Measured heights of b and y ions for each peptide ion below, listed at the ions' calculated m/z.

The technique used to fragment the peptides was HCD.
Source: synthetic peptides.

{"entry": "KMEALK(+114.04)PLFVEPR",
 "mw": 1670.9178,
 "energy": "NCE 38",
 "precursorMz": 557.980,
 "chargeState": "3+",
 "peak_mz": [857.49, 647.35, 272.17, 500.28, 573.31, 760.44, 815.44, 175.12, 460.22, 401.21, 389.19, 260.14, 408.23, 550.32, 1099.63, 429.25],
 "intensity": [100.0, 79.0, 78.0, 34.0, 27.0, 26.0, 12.0, 10.0, 9.0, 7.0, 6.0, 5.0, 2.0, 2.0, 2.0, 1.0],
 "assignment": ["y7", "y5", "y2", "y4", "b5", "y6", "b6", "y1", "b4", "y3", "b3", "b2", "b6^2+", "y8^2+", "y8", "y7^2+"]}

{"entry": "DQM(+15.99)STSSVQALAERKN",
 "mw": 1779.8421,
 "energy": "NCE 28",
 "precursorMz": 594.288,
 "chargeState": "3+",
 "peak_mz": [769.39, 695.87, 244.09, 652.35, 601.83, 133.06, 617.34, 391.13, 801.46, 558.31, 730.42, 929.52, 465.26, 546.30, 417.26, 365.71, 401.23, 514.80, 309.17, 478.16, 753.27, 209.13, 1028.58, 1051.44],
 "intensity": [100.0, 89.0, 43.0, 30.0, 25.0, 22.0, 16.0, 15.0, 13.0, 10.0, 10.0, 8.0, 5.0, 5.0, 4.0, 3.0, 3.0, 3.0, 2.0, 2.0, 2.0, 1.0, 1.0, 1.0],
 "assignment": ["y14^2+", "y13^2+", "b2", "y12^2+", "y11^2+", "y1", "y5", "b3", "y7", "y10^2+", "y6", "y8", "y8^2+", "y4", "y3", "y6^2+", "y7^2+", "y9^2+", "y5^2+", "b4", "b7", "y3^2+", "y9", "b10"]}

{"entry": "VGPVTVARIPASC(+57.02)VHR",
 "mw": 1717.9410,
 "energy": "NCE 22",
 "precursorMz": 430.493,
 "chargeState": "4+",
 "peak_mz": [683.87, 521.62, 540.63, 583.81, 633.35, 733.41, 456.25, 157.10, 489.27, 413.70, 254.15, 515.62, 411.25, 312.18, 422.57, 826.40, 175.12, 548.30, 658.31, 454.27, 571.28],
 "intensity": [100.0, 91.0, 71.0, 34.0, 30.0, 27.0, 24.0, 22.0, 13.0, 11.0, 10.0, 10.0, 6.0, 5.0, 4.0, 4.0, 3.0, 3.0, 3.0, 2.0, 1.0],
 "assignment": ["y12^2+", "y14^3+", "y15^3+", "y10^2+", "y11^2+", "y13^2+", "y12^3+", "b2", "y13^3+", "y7^2+", "b3", "b15^3+", "y3", "y2", "y11^3+", "y7", "y1", "y9^2+", "y5", "b5", "y4"]}

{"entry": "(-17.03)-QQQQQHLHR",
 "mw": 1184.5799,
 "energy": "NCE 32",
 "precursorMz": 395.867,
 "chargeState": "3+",
 "peak_mz": [312.18, 240.10, 175.12, 425.26, 562.32, 281.66, 368.16, 690.38, 437.71, 409.72, 345.69, 473.75, 213.13, 818.44, 156.59],
 "intensity": [100.0, 91.0, 85.0, 80.0, 50.0, 41.0, 20.0, 13.0, 9.0, 6.0, 5.0, 3.0, 2.0, 2.0, 1.0],
 "assignment": ["y2", "b2", "y1", "y3", "y4", "y4^2+", "b3", "y5", "b7^2+", "y6^2+", "y5^2+", "y7^2+", "y3^2+", "y6", "y2^2+"]}

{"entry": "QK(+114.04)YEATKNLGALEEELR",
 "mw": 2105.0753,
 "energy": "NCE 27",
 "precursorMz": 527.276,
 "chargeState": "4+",
 "peak_mz": [675.33, 546.29, 659.84, 417.25, 288.20, 175.12, 716.38, 624.32, 788.41, 394.71, 835.39, 371.20, 534.27, 595.81, 734.35, 780.90, 963.49, 273.65, 338.17, 416.55, 539.27, 663.31, 722.39, 859.45, 440.23, 482.25],
 "intensity": [100.0, 98.0, 62.0, 27.0, 23.0, 18.0, 14.0, 13.0, 13.0, 8.0, 7.0, 5.0, 4.0, 4.0, 4.0, 4.0, 3.0, 2.0, 2.0, 2.0, 2.0, 2.0, 2.0, 2.0, 1.0, 1.0],
 "assignment": ["y5", "y4", "b11^2+", "y3", "y2", "y1", "b12^2+", "b10^2+", "y6", "y6^2+", "b6", "b2", "b3", "b9^2+", "b5", "b13^2+", "b7", "y4^2+", "y5^2+", "b10^3+", "b8^2+", "b4", "y13^2+", "y7", "b11^3+", "b7^2+"]}

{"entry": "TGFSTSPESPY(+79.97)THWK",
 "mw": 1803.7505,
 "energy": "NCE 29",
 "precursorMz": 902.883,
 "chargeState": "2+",
 "peak_mz": [1224.51, 911.38, 998.41, 612.76, 1311.54, 306.14, 393.18, 656.27, 1412.59, 333.19, 470.25, 894.38, 1127.46, 571.30, 581.26, 750.31, 1499.62, 159.08, 494.22, 706.80, 807.35, 814.33, 823.85, 147.11, 1472.57],
 "intensity": [100.0, 40.0, 32.0, 25.0, 24.0, 17.0, 16.0, 10.0, 10.0, 9.0, 9.0, 9.0, 7.0, 6.0, 6.0, 6.0, 5.0, 4.0, 3.0, 3.0, 3.0, 3.0, 3.0, 2.0, 1.0],
 "assignment": ["y9", "y6", "y7", "y9^2+", "y10", "b3", "b4", "y10^2+", "y11", "y2", "y3", "b9", "y8", "y4", "b6", "y12^2+", "y12", "b2", "b5", "y11^2+", "b8", "y5", "y13^2+", "y1", "b13"]}